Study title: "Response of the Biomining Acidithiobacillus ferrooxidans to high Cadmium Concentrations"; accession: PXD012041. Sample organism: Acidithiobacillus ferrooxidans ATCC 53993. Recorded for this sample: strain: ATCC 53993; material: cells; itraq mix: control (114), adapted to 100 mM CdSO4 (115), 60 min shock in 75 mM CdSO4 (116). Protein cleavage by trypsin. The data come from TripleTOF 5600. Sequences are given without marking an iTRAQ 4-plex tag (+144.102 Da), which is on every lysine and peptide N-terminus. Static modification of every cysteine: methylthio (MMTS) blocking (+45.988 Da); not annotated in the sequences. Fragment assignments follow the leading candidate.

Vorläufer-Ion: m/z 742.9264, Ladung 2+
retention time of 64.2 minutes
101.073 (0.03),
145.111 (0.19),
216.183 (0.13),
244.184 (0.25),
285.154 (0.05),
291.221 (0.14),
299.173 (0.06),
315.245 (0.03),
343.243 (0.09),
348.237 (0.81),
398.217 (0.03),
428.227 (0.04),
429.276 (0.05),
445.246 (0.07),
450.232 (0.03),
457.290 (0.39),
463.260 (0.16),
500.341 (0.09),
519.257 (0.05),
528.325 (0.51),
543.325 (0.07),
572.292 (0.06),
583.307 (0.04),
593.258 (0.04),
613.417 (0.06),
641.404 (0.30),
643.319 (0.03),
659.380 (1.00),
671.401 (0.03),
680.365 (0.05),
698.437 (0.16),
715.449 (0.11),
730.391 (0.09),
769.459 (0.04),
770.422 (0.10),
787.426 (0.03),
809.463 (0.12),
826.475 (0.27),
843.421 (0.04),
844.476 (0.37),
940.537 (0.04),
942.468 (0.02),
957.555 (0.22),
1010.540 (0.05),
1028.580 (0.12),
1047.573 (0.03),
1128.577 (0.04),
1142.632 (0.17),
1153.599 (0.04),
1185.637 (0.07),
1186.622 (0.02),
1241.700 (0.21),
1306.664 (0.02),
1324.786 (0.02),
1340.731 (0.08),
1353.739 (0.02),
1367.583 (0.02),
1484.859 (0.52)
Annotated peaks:
- 659.380: y(5)
- 348.237: y(2)
- 1484.859: precursor
- 528.325: b(4)
- 457.290: b(3)
- 844.476: y(7)
- 641.404: b(5)
- 826.475: b(7)
- 957.555: y(8)
- 1241.700: y(11)
- 145.111: tag ion
- 1142.632: y(10)
- 463.260: y(3)
- 698.437: b(6)
- 291.221: y(1)
- 216.183: a(1)
- 809.463: b(7)-NH3
- 1028.580: y(9)
- 770.422: y(6)-NH3
- 343.243: b(2)
- 445.246: y(3)-H2O
- 613.417: a(5)
- 299.173: int NAL
- 285.154: int VNA
- 940.537: y(8)-NH3
Likeliest peptide: VVNALGQPVDGK [high, 99%]
Modified residues: only the fixed ones; Theoretical neutral mass: 1483.8602 Da; Intensity explained: 79%; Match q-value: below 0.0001; Protein: ATP synthase subunit alpha (atpA, B5ER44); Taxon: Acidithiobacillus ferrooxidans